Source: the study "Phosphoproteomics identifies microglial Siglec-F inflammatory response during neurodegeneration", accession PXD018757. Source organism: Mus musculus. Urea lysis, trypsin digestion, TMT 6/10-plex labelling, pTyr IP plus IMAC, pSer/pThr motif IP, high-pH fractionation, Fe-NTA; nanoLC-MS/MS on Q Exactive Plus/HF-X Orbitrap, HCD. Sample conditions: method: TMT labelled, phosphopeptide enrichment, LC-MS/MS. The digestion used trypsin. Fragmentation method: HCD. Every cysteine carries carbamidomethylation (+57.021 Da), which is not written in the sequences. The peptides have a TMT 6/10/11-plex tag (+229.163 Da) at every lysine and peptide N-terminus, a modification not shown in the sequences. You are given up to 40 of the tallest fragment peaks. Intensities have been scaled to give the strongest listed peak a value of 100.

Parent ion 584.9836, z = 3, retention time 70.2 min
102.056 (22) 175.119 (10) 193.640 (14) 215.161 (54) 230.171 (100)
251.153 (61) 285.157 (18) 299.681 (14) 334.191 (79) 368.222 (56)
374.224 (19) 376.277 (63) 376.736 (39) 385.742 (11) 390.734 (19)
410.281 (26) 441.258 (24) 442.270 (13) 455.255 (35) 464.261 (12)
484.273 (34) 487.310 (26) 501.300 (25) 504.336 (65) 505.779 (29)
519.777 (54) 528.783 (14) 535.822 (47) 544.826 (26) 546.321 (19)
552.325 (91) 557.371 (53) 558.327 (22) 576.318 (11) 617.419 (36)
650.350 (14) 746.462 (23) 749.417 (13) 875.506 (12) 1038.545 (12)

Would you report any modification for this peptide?
Yes, the peptide is modified: phosphorylation on S4.

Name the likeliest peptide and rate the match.
RDPS[+79.9663]LEEIQK [0.99]

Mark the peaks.
mz,ion
102.056,Imm-E
193.640,b1++
230.171,intact tag
251.153,b2++
299.681,b3++
334.191,b4-H3PO4++
376.277,y1
390.734,b5-H3PO4++
455.255,b6-H3PO4++
484.273,b2-NH3
487.310,y2-NH3
501.300,b2
504.336,y2
519.777,b7-H3PO4++
552.325,prec-H3PO4+++
576.318,b8-H3PO4++
617.419,y3
746.462,y4
875.506,y5
1038.545,b7-H3PO4